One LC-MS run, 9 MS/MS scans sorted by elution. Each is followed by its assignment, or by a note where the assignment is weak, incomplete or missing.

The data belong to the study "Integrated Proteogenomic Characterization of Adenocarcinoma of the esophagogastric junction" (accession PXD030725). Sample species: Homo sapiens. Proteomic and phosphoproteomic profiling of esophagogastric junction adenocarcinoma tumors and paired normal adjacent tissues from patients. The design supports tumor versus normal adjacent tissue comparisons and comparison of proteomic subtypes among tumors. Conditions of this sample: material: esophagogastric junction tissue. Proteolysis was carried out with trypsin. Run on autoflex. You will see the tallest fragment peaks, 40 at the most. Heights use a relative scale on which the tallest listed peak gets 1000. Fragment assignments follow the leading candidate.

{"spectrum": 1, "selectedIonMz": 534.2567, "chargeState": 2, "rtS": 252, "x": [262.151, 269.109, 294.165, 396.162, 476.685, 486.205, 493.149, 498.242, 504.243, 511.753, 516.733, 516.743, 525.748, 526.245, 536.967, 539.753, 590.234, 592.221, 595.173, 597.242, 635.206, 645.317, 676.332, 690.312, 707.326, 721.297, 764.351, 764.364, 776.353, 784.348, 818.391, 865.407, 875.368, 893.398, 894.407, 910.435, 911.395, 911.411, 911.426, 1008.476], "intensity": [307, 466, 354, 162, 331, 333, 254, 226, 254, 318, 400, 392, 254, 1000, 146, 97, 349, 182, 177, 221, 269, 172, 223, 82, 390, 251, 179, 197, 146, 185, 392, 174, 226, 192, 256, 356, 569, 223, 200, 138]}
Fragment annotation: 498.242 y4, 645.317 y5 +F, 911.411 y7 +HE, 294.165 b2 +RH, 707.326 b5 +EFH, 764.364 b6 +G, 893.398 b7 +E, 690.312 b5-NH3, 865.407 a7, 525.748 precursor-NH3 2+
Top hit: RHEFHGER, probability 99%
Bonds covered: 7 of 7 | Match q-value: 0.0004 | Measured neutral mass: 1066.499 Da

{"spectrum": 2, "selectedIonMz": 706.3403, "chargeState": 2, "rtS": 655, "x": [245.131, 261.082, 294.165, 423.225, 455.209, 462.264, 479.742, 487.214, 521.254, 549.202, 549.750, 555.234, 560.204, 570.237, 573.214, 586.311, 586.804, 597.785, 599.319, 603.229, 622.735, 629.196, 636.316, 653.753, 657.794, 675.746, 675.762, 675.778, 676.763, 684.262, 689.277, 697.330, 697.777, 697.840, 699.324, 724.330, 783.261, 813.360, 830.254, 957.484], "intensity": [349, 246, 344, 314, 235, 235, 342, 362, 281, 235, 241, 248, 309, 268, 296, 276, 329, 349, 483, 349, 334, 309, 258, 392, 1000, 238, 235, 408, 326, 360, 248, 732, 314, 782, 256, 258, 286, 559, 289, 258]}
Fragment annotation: 462.264 y4, 599.319 y5 +H, 957.484 y8 +DKD, 586.311 y10 2+ +IT, 455.209 b4, 570.237 b5 +D, 813.360 b7 +KD, 521.254 y9-NH3 2+, 697.330 precursor-H2O 2+, 697.840 precursor-NH3 2+
Top hit: [Gln->pyro-Glu]-QEITDKDHTVSR, probability 90%
Bonds covered: 5 of 11 | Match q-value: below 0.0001 | Measured neutral mass: 1410.666 Da

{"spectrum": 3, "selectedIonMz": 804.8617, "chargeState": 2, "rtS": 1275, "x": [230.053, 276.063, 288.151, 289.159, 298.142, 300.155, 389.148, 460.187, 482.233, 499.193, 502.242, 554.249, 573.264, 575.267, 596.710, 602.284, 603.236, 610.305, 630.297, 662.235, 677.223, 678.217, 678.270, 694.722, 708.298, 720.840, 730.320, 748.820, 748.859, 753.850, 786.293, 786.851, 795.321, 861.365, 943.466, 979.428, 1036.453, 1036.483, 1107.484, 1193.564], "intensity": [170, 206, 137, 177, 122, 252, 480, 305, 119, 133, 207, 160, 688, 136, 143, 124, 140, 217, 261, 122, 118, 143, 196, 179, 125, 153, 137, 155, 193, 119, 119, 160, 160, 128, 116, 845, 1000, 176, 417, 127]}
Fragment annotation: 979.428 y9, 1036.453 y10 +G, 1107.484 y11 +A, 554.249 y11 2+, 389.148 b3 +LC[Carbamidomethyl]D, 502.242 b4 +L, 573.264 b5 +A, 630.297 b6 +G, 602.284 y12-NH3 2+, 276.063 internal-C[Carbamidomethyl]D, 300.155 internal-DLA, 460.187 internal-C[Carbamidomethyl]DLA
Top hit: LC[Carbamidomethyl]DLAGPSSTESESR, probability 90%
Bonds covered: 4 of 14 | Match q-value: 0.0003 | Measured neutral mass: 1607.709 Da

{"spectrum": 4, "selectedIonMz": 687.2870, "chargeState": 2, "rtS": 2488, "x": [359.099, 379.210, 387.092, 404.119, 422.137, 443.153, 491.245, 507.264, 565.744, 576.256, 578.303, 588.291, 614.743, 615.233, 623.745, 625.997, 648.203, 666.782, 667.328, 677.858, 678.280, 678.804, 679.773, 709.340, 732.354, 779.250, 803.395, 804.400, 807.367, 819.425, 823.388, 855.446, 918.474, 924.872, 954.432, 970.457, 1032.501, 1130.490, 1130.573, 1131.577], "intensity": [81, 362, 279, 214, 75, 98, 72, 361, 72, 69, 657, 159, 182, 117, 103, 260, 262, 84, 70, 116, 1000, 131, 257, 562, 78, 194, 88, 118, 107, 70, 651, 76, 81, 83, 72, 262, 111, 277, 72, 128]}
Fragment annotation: 379.210 y3 +GFR, 507.264 y4 +Q, 578.303 y5 +A, 709.340 y6 +M, 823.388 y7 +N, 970.457 y8 +F, 1130.490 y9 +C[Carbamidomethyl], 565.744 y9 2+, 404.119 b3 +QDC[Carbamidomethyl], 614.743 y10-NH3 2+, 387.092 b3-NH3, 648.203 b5-NH3, 779.250 b6-NH3, 678.280 precursor-H2O 2+
Top hit: QDC[Carbamidomethyl]FNMAQGFR, probability 99%
Bonds covered: 7 of 10 | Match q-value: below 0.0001 | Measured neutral mass: 1372.559 Da

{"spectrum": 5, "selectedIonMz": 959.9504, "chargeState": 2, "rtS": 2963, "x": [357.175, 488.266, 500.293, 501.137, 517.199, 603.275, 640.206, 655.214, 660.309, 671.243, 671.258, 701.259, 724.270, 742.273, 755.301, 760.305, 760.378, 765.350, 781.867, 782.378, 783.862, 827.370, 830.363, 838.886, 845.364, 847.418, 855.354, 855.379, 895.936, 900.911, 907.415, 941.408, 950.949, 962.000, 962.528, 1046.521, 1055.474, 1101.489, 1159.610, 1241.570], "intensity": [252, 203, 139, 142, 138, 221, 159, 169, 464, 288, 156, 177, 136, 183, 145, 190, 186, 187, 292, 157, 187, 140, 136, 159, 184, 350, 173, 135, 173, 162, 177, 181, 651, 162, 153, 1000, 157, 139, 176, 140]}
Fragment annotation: 488.266 y4, 660.309 y6 +GD, 1046.521 y10, 1159.610 y11 +I, 781.867 y15 2+, 838.886 y16 2+ +N, 357.175 b3 +ELN, 517.199 b4 +C[Carbamidomethyl], 760.305 b7 +GDA, 830.363 y16-NH3 2+, 671.243 b6-H2O, 742.273 b7-H2O, 855.379 b8-H2O, 1055.474 b10-H2O, 1241.570 b12-H2O, 950.949 precursor-H2O 2+
Top hit: ELNC[Carbamidomethyl]GDAISLSVGDHFGK, probability 90%
Bonds covered: 7 of 17 | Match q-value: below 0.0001 | Measured neutral mass: 1917.886 Da

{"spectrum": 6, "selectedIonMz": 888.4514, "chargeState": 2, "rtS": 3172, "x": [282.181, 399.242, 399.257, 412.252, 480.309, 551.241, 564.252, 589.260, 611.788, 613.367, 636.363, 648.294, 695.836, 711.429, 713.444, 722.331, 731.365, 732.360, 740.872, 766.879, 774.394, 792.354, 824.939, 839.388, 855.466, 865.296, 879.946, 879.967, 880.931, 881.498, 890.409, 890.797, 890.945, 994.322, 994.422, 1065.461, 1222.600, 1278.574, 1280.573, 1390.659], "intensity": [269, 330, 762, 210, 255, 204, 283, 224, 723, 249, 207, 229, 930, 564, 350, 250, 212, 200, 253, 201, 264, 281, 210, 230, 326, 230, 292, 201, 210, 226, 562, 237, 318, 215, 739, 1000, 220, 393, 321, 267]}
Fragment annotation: 792.354 y6, 994.422 y8 +SD, 1065.461 y9 +A, 1278.574 y11 +NV, 399.257 b4, 711.429 b7 +VNV, 282.181 b3-H2O, 480.309 b5-H2O, 879.946 precursor-NH3 2+, 412.252 internal-VVNV
Top hit: VSLVVNVASDC[Carbamidomethyl]QLTDR, probability 90%
Bonds covered: 5 of 15 | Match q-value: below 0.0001 | Measured neutral mass: 1774.888 Da

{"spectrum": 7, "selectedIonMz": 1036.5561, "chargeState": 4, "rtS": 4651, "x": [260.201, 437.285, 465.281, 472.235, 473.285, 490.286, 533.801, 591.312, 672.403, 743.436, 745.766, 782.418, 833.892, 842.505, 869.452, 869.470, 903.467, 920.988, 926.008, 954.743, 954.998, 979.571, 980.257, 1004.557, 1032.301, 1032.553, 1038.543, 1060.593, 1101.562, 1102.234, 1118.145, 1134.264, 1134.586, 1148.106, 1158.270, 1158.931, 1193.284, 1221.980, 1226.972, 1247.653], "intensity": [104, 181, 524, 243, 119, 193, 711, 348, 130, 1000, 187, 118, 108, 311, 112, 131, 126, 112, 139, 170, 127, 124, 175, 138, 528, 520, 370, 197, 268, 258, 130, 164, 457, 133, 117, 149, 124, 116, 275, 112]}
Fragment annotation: 260.201 y2 +LK, 1032.553 y19 2+, 926.008 b16 2+, 1032.301 precursor-NH3 4+
Top hit: LEVENQAKRLLEQGLETQNPTQVGTALQVFYNLGTLK, probability 50%
Measured neutral mass: 4142.195 Da

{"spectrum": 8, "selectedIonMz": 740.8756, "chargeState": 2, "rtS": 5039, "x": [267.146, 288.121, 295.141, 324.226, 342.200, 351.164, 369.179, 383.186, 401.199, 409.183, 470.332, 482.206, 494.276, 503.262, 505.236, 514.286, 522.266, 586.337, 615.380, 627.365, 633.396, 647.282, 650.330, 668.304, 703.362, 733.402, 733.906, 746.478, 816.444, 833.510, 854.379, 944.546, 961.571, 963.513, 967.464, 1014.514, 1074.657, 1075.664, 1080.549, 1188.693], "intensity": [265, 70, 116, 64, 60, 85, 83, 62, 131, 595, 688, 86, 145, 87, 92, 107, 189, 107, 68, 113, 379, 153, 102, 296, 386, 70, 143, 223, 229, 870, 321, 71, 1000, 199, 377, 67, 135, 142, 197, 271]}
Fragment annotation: 505.236 y4, 668.304 y5 +Y, 854.379 y6 +W, 967.464 y7 +L, 1080.549 y8 +L, 288.121 b3 +DAT, 401.199 b4 +L, 514.286 b5 +L, 627.365 b6 +L, 383.186 b4-H2O
Top hit: DATLLLWYWSGR, probability 90%
Bonds covered: 6 of 11 | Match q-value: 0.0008 | Measured neutral mass: 1479.737 Da

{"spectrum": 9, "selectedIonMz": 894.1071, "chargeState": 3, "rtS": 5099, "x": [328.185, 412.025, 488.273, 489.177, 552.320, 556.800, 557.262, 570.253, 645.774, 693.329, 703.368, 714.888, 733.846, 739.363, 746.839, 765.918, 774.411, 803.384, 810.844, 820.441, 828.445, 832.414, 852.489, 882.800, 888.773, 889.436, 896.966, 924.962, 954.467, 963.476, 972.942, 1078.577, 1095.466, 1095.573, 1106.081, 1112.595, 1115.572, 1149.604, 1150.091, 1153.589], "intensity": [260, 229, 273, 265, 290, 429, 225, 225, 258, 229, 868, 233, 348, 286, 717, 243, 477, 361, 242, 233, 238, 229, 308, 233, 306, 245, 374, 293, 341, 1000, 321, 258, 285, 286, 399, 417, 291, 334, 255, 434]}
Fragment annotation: 488.273 y4, 703.368 y6 +SQ, 774.411 y7 +A, 1115.572 y21 2+, 746.839 b14 2+, 803.384 b15 2+ +L, 1153.589 b22 2+, 1150.091 y22-H2O 2+, 645.774 b12-H2O 2+
Top hit: EHPSLQSAEDVDALLLGMASQIAER, probability 90%
Bonds covered: 7 of 24 | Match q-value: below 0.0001 | Measured neutral mass: 2679.299 Da